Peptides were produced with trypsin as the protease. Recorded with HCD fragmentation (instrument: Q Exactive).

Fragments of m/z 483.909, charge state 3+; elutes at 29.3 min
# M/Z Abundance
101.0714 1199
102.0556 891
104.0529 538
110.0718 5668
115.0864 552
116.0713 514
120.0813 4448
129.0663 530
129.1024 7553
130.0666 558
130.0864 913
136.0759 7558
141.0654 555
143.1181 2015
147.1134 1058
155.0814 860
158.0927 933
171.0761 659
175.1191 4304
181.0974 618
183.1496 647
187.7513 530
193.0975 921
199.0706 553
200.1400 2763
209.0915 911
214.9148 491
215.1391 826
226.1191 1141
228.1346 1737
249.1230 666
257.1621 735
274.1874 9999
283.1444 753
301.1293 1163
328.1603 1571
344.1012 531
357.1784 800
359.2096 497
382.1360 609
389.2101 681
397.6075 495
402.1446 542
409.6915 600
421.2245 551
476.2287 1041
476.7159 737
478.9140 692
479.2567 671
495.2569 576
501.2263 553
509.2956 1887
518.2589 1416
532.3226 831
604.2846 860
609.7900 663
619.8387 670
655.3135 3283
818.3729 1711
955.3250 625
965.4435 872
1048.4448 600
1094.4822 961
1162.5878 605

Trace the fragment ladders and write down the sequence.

Precursor m/z = 483.909, charge = 3+, neutral mass = 1448.705 Da.

With water plus a proton (19.018) as the starting point, the y ladder from the C-terminus reads:
y1 175.1191: +156.1013 = R
y2 274.1874: +99.0683 = V
y3 389.2101: +115.0227 = D
y4 518.2589: +129.0488 = E
y5 655.3135: +137.0546 = H
y6 818.3729: +163.0594 = Y
y7 965.4435: +147.0706 = F
y8 1094.4822: +129.0387 = E
MH+ - last y ion: 355.23 = a gap (residues unknown)

Reading, N- to C-terminus: [355.23 Da]EFYHEDVR (unresolved stretches are given as masses).

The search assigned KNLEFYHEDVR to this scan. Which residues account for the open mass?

KNL accounts for the 355.23 gap (calc. 355.222).
The whole peptide comes to 1448.705 Da, against 1448.705 measured.

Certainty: high, 99%
Ions assigned: 102.0556 (imm. E), 110.0718 (imm. H), 120.0813 (imm. F), 136.0759 (imm. Y), 158.0927 (y1-17), 175.1191 (y1), 200.1400 (int. NL-28), 226.1191 (b2-17), 228.1346 (int. NL), 257.1621 (y2-17), 274.1874 (y2), 301.1293 (int. YH), 328.1603 (y5(2+)), 357.1784 (int. NLE), 382.1360 (int. HED), 389.2101 (y3), 409.6915 (y6(2+)), 501.2263 (y4-17), 518.2589 (y4), 604.2846 (y9(2+)), 655.3135 (y5), 818.3729 (y6), 965.4435 (y7), 1094.4822 (y8)